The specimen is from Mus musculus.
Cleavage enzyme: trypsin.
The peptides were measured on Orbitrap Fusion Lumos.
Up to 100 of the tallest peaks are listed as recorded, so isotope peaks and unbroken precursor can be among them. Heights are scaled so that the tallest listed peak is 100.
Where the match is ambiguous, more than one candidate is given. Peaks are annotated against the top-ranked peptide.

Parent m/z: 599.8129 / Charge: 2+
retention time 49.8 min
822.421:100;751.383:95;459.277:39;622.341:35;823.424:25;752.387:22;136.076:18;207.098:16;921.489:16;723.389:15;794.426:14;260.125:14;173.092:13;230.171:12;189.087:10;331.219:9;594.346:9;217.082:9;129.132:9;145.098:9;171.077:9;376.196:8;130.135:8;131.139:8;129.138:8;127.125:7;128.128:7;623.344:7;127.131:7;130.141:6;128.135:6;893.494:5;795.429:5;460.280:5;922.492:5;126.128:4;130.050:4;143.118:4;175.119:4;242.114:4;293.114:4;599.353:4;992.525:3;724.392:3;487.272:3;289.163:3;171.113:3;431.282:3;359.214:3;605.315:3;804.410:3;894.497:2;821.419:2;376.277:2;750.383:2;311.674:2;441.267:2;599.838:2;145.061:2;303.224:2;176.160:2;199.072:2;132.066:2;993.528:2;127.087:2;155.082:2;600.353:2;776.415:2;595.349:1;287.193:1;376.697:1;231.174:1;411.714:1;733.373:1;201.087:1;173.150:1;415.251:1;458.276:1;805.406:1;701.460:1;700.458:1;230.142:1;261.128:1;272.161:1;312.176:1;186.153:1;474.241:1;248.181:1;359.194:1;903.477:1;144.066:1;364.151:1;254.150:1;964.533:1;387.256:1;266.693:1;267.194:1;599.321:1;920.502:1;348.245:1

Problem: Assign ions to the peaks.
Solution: 126.128 is reporter ion, 127.125 is reporter ion, 127.131 is reporter ion, 128.128 is reporter ion, 128.135 is reporter ion, 129.132 is reporter ion, 129.138 is reporter ion, 130.135 is reporter ion, 130.141 is reporter ion, 131.139 is reporter ion, 136.076 is imm(Y), 143.118 is internal AV-CO, 145.098 is internal AT-CO, 155.082 is internal AT-H2O, 171.113 is internal AV, 173.092 is internal AT, 189.087 is y2-H2O, 201.087 is internal EA, 207.098 is y2, 230.171 is whole tag, 231.174 is whole tag M+1, 254.150 is internal VAT-H2O, 260.125 is y3-H2O, 261.128 is y3-H2O M+1, 272.161 is internal VAT, 293.114 is internal YE, 303.224 is a1, 331.219 is b1, 359.194 is y4-H2O, 364.151 is internal YEA, 431.282 is a2, 441.267 is b2-H2O, 459.277 is b2, 460.280 is b2 M+1, 594.346 is a3, 595.349 is a3 M+1, 605.315 is b3-NH3, 622.341 is b3, 623.344 is b3 M+1, 723.389 is a4, 724.392 is a4 M+1, 733.373 is b4-H2O, 751.383 is b4, 752.387 is b4 M+1, 794.426 is a5, 795.429 is a5 M+1, 804.410 is b5-H2O, 805.406 is b5-H2O M+1, 822.421 is b5, 823.424 is b5 M+1, 893.494 is a6, 894.497 is a6 M+1, 903.477 is b6-H2O, 921.489 is b6, 922.492 is b6 M+1, 964.533 is a7, 992.525 is b7, 993.528 is b7 M+1

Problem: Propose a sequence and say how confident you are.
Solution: (+229.16)-TQYEAVATS (almost certain)

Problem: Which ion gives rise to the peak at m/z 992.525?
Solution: The ion b7 accounts for m/z 992.525: the first 7 residues (TQYEAVA), charge 1+.

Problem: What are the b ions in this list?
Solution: b1, b2, b3, b4, b5, b6 and b7.